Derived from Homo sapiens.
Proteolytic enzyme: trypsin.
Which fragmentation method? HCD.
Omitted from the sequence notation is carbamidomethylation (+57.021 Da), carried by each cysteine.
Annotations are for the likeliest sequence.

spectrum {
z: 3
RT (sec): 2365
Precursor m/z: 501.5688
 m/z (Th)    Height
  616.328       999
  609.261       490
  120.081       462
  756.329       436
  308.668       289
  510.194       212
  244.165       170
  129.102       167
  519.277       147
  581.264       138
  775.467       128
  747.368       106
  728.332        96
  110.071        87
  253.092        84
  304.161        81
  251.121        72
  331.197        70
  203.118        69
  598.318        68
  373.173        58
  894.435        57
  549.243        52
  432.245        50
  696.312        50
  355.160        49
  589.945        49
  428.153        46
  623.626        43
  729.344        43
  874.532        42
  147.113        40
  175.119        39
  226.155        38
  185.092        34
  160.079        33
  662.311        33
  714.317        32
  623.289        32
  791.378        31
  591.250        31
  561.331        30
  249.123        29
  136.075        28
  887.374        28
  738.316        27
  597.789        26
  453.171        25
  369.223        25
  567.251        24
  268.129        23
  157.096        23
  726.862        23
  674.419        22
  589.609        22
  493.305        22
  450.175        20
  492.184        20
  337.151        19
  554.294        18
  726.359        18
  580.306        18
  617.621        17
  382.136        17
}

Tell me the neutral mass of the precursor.
1501.685 Da. Working: subtract the proton mass 1.00728 from the m/z, then multiply by 3.

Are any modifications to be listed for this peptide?
Yes. The peptide carries the following: acetylation on the N-terminus.

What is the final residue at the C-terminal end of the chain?
Lysine [K].

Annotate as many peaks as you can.
147.113  y1
244.165  y2
331.197  y3
432.245  y4
519.277  y5
616.328  y6
308.668  y6++
747.368  y7
894.435  y8
662.311  y13++
382.136  b3
453.171  b4
510.194  b5
609.261  b6
756.329  b7
887.374  b8
129.102  y1-H2O
226.155  y2-H2O
157.096  y3-H2O++
598.318  y6-H2O
492.184  b5-H2O
591.250  b6-H2O
738.316  b7-H2O
581.264  a6
728.332  a7
185.092  int PS
373.173  int PSTS
110.071  Imm-H
120.081  Imm-F

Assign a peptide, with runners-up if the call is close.
(ac)-HDSAGVFMPSTSPK - firm

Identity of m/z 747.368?
Identity of m/z 747.368: y7 - the last 7 residues (MPSTSPK), charge 1+.